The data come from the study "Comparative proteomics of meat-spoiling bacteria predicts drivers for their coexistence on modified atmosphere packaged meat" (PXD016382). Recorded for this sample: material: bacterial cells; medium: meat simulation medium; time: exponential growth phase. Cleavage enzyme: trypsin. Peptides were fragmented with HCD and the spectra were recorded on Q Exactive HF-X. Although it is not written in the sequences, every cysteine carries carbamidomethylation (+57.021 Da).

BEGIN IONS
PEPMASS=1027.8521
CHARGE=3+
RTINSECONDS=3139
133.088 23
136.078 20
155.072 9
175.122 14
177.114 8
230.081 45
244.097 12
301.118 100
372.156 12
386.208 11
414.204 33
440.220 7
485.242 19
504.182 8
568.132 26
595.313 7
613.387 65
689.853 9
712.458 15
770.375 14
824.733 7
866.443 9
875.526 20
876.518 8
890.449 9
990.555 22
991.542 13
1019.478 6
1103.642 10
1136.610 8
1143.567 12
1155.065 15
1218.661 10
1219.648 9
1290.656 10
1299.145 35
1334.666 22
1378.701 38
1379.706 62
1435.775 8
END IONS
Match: DNAIAPTIHLNEADEVCDLDYVPNVKR (confident, 99%)
Modified residues: only the fixed ones | Error: +15.3 ppm | Share of listed intensity explained: 75% | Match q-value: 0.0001 | Protein's organism: Brochothrix thermosphacta
Assigned peaks: {"imm Y": 136.078, "y1": 175.122, "b2": 230.081, "internal NE": 244.097, "b3": 301.118, "a4": 386.208, "b4": 414.204, "b5": 485.242, "internal DEVC": 504.182, "y5": 613.387, "y11++": 689.853, "y6": 712.458, "y7": 875.526, "y8": 990.555, "y9": 1103.642, "y19++": 1143.567, "y10": 1218.661, "y22-NH3++": 1290.656, "y22++": 1299.145, "y23++": 1334.666, "y11": 1378.701, "y11 13C": 1379.706}